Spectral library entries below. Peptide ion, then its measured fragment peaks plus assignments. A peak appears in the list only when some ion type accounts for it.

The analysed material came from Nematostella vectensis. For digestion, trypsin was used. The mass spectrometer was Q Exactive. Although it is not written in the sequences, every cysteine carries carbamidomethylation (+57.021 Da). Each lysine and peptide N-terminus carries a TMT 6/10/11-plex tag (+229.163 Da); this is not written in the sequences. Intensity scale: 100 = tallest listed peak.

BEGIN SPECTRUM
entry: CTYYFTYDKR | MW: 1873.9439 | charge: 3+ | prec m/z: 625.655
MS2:
112.087 <5> "Imm-R-17"
120.081 <27> "Imm-F"
136.075 <44> "Imm-Y"
157.108 <2> "y1-18"
158.092 <3> "y1-17"
175.118 <28> "y1"
230.169 <52> "intact tag"
237.123 <4> "int(TY-28)"
258.178 <2> "y2-17^2+"
265.117 <3> "int(TY)"
362.204 <5> "a1"
390.199 <10> "b1"
463.252 <3> "a2"
491.247 <14> "b2"
515.348 <5> "y2-17"
532.375 <100> "y2"
619.647 <1> "precursor-18^3+"
630.375 <5> "y3-17"
636.300 <2> "b3-18"
647.400 <4> "y3"
654.309 <21> "b3"
789.376 <4> "a4"
793.439 <5> "y4-17"
810.464 <3> "y4"
817.371 <20> "b4"
894.486 <3> "y5-17"
911.513 <5> "y5"
936.441 <2> "a5"
964.440 <6> "b5"
1041.554 <2> "y6-17"
1047.473 <2> "b6-18"
1058.581 <5> "y6"
1065.485 <4> "b6"
1221.640 <3> "y7"
1343.575 <8> "b8"
1384.699 <4> "y8"
1485.747 <4> "y9"
END SPECTRUM
Probability: 0.99

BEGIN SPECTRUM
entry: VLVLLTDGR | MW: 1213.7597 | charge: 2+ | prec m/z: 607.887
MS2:
112.087 <9> "Imm-R-17"
158.092 <17> "y1-17"
175.118 <39> "y1"
185.164 <1> "int(LV-28)"
213.159 <3> "int(LV)"
215.113 <6> "y2-17"
230.169 <100> "intact tag"
232.139 <89> "y2"
301.242 <48> "a1"
326.242 <2> "int(LVL)"
329.237 <64> "b1"
330.139 <3> "y3-17"
347.166 <2> "y3"
414.326 <2> "a2"
431.186 <2> "y4-17"
442.321 <18> "b2"
513.393 <3> "a3"
541.388 <25> "b3"
561.296 <2> "y5"
598.879 <2> "precursor-18^2+"
626.474 <2> "a4"
654.471 <23> "b4"
674.381 <6> "y6"
767.554 <9> "b5"
773.447 <7> "y7"
868.600 <2> "b6"
965.611 <1> "b7-18"
983.629 <16> "b7"
END SPECTRUM
Probability: 0.99

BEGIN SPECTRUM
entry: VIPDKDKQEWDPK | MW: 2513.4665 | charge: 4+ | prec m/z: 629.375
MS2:
159.091 <1> "Imm-W"
230.169 <41> "intact tag"
301.242 <8> "a1"
329.237 <19> "b1"
376.274 <8> "y1"
414.326 <2> "a2"
442.321 <16> "b2"
473.326 <100> "y2"
588.352 <3> "y3"
654.400 <12> "b4"
903.473 <2> "y5"
1126.682 <17> "b6"
1388.783 <12> "y7"
1483.937 <1> "b7"
1584.004 <2> "a8"
1611.998 <3> "b8"
1713.043 <4> "a9"
1741.037 <11> "b9"
1861.071 <12> "y9"
1899.123 <3> "a10"
1927.116 <3> "b10"
2025.124 <1> "b11-17"
2042.144 <56> "b11"
2073.148 <9> "y11"
2186.232 <5> "y12"
END SPECTRUM
Probability: 0.99

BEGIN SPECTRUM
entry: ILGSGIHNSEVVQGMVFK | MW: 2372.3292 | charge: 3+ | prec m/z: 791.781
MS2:
101.071 <3> "Imm-Q"
102.055 <2> "Imm-E"
110.071 <100> "Imm-H"
120.080 <3> "Imm-F"
186.086 <3> "int(QG)"
189.068 <2> "int(GM)"
202.081 <6> "int(NS)"
228.133 <2> "int(VQ)"
230.169 <42> "intact tag"
252.108 <12> "int(HN)"
285.154 <3> "int(VQG)"
288.136 <2> "int(GMV)"
313.112 <3> "int(NSE-18)"
315.258 <6> "a1"
316.149 <2> "int(SEV)"
317.125 <4> "int(QGM)"
321.129 <2> "int(HNS-18)"
331.122 <6> "int(NSE)"
339.139 <3> "int(HNS)"
343.252 <15> "b1"
376.274 <42> "y1"
416.194 <2> "int(VQGM)"
430.192 <3> "int(NSEV)"
445.274 <2> "b7-18^2+"
456.336 <8> "b2"
468.181 <5> "int(HNSE)"
513.358 <3> "b3"
523.341 <58> "y2"
600.389 <6> "b4"
622.409 <30> "y3"
639.399 <2> "b5-18"
657.409 <40> "b5"
742.498 <20> "a6"
753.448 <13> "y4"
770.493 <66> "b6"
810.470 <52> "y5"
810.944 <5> "b14^2+"
879.557 <11> "a7"
907.552 <60> "b7"
921.503 <15> "y6-17"
938.528 <32> "y6"
993.600 <6> "a8"
1003.585 <3> "b8-18"
1021.593 <56> "b8"
1037.596 <25> "y7"
1080.630 <10> "a9"
1090.615 <21> "b9-18"
1108.625 <39> "b9"
1136.664 <8> "y8"
1209.673 <22> "a10"
1219.656 <41> "b10-18"
1237.667 <97> "b10"
1265.700 <2> "y9"
1308.741 <11> "a11"
1318.727 <5> "b11-18"
1336.734 <37> "b11"
1352.736 <3> "y10"
1407.814 <3> "a12"
1418.781 <2> "b12-17"
1435.802 <8> "b12"
1563.861 <3> "b13"
1603.850 <2> "y12"
END SPECTRUM
Probability: 0.99